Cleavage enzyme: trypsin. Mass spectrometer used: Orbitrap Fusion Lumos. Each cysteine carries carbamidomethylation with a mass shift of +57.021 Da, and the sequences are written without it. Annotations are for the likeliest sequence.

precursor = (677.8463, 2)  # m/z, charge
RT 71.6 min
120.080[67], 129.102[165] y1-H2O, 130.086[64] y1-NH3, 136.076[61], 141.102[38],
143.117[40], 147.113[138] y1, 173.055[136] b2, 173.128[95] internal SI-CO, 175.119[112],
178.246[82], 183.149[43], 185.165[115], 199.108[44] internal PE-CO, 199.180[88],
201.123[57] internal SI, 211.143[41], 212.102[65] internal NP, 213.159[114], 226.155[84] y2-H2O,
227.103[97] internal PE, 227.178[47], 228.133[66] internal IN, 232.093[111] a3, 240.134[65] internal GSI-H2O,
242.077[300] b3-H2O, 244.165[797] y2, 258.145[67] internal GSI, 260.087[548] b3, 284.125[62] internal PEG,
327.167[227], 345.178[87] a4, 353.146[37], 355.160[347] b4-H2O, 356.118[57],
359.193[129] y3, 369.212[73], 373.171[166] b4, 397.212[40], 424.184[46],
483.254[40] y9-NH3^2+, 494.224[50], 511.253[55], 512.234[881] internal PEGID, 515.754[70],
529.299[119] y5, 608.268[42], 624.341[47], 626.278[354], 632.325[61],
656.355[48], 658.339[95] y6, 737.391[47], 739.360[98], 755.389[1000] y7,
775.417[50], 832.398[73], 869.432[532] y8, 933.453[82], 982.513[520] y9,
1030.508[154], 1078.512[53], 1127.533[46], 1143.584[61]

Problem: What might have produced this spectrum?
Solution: DGSIINPEGIDPK [99%]

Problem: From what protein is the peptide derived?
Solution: glutamate dehydrogenase [NAD(P)(+)] (g.39802, A0A1B6EYJ5, Cuerna arida), residues 324 to 336; number of other genes with the same peptide: 1.

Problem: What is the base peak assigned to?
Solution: At m/z 755.389: y7, corresponding to the last 7 residues (PEGIDPK), charge 1+.

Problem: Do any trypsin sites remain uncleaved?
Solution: None present.